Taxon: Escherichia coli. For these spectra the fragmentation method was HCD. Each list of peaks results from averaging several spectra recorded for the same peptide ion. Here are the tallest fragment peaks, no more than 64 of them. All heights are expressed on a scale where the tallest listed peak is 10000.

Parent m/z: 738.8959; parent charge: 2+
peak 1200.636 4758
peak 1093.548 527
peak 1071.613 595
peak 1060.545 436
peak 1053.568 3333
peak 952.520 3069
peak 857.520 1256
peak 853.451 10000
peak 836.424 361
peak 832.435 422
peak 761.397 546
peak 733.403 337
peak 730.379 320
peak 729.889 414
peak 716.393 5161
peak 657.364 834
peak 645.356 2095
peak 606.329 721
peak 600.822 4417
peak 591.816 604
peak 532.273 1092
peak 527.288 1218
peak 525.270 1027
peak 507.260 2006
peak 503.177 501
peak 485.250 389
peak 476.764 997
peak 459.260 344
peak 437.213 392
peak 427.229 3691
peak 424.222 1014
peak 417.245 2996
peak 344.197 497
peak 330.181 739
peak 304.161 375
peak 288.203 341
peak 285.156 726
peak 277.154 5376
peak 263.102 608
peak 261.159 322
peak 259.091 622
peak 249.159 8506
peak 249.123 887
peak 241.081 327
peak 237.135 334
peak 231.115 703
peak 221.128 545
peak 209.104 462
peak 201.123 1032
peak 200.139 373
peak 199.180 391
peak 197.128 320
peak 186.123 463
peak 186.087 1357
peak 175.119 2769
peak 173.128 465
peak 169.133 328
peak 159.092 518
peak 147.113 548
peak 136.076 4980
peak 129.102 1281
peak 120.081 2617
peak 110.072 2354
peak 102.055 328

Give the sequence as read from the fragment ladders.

Charge 2+ and m/z 738.8959 put the neutral mass of the precursor at 1475.777 Da.

From a start of water plus a proton (19.018), the y ions read from the C-terminal end:
y1 175.119: +156.101 = R
y2 304.161: +129.042 = E
y3 417.245: +113.084 = L/I
y4 532.273: +115.028 = D
y5 645.356: +113.083 = L/I
y6 716.393: +71.037 = A
y7 853.451: +137.058 = H
y8 952.520: +99.069 = V
y9 1053.568: +101.048 = T
y10 1200.636: +147.068 = F
Mass difference, last y ion to MH+: 276.15 = a gap that may be L/I + Y (this step gives no order)

b series, read from the N-terminus, starting from a proton (1.007):
b2 277.154: +276.147 = a gap that may be L/I + Y (this step gives no order)
b3 424.222: +147.068 = F
b4 525.270: +101.048 = T
b6 761.397: +236.127 = a gap that may be H + V (this step gives no order)
b7 832.435: +71.038 = A
b9 1060.545: +228.110 = a gap that may be D + L/I, or E + V, or M + P (this step gives no order)
Remainder from the last b ion to MH+ minus water: 398.23 = an unread stretch

Combined: [276.147]FTVHALDLER. These steps give only the mass of each gap. L = Leu or Ile.

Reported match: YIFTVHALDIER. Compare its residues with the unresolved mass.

276.147 = YI (calculated 276.147)
Total: 1475.777 Da calculated, 1475.777 Da from the precursor.

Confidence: high
Peak identities: 175.119 -> y1 | 304.161 -> y2 | 417.245 -> y3 | 532.273 -> y4 | 645.356 -> y5 | 716.393 -> y6 | 853.451 -> y7 | 427.229 -> y7(2+) | 952.520 -> y8 | 476.764 -> y8(2+) | 1053.568 -> y9 | 527.288 -> y9(2+) | 1200.636 -> y10 | 600.822 -> y10(2+) | 657.364 -> y11(2+) | 277.154 -> b2 | 424.222 -> b3 | 525.270 -> b4 | 761.397 -> b6 | 832.435 -> b7 | 1060.545 -> b9 | 836.424 -> y7-NH3 | 591.816 -> y10-H2O(2+) | 507.260 -> b4-H2O | 606.329 -> b5-H2O | 249.159 -> a2 | 733.403 -> a6 | 729.889 -> parent-H2O(2+) | 730.379 -> parent-NH3(2+) | 173.128 -> int(TV-CO) | 201.123 -> int(TV) | 209.104 -> int(HA) | 221.128 -> int(FT-CO) | 231.115 -> int(FT-H2O) | 237.135 -> int(VH) | 249.123 -> int(FT) | 261.159 -> int(IF) | 437.213 -> int(HALD) | 485.250 -> int(FTVH) | 102.055 -> immonium E | 110.072 -> immonium H | 120.081 -> immonium F | 136.076 -> immonium Y